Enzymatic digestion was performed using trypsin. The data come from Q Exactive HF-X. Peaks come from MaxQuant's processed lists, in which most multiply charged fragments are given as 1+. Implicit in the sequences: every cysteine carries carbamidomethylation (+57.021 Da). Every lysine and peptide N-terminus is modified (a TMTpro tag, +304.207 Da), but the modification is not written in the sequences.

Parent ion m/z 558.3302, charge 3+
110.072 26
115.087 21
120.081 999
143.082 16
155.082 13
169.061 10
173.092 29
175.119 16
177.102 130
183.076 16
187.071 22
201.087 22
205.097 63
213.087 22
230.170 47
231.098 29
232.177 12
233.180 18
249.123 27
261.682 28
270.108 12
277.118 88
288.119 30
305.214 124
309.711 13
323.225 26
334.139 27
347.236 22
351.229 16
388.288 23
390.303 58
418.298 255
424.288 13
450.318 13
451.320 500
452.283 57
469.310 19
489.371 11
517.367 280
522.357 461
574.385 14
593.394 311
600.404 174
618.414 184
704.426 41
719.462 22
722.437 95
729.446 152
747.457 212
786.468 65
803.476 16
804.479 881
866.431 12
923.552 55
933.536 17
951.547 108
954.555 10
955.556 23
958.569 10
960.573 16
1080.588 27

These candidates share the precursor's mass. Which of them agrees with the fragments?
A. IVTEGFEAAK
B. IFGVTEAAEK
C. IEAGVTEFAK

A
Matched b and y fragment ions: 12 for A, 4 for B and 4 for C.

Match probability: 0.99
Fragment matches: 115.087 (int AA-CO) | 120.081 (imm F) | 143.082 (int AA) | 169.061 (int EG-H2O) | 173.092 (int EA-CO) | 177.102 (int GF-CO) | 183.076 (int EA-H2O) | 187.071 (int EG) | 201.087 (int EA) | 205.097 (int GF) | 213.087 (int TE-H2O) | 231.098 (int TE) | 249.123 (int FE-CO) | 261.682 (y2++) | 270.108 (int TEG-H2O) | 277.118 (int FE) | 288.119 (int TEG) | 305.214 (intact tag) | 334.139 (int EGF) | 390.303 (a1) | 418.298 (b1) | 451.320 (y1) | 489.371 (a2) | 517.367 (b2) | 522.357 (y2) | 593.394 (y3) | 600.404 (b3-H2O) | 618.414 (b3) | 704.426 (y4-H2O) | 719.462 (a4) | 722.437 (y4) | 729.446 (b4-H2O) | 747.457 (b4) | 786.468 (b5-H2O) | 804.479 (b5) | 923.552 (a6) | 933.536 (b6-H2O) | 951.547 (b6) | 1080.588 (b7)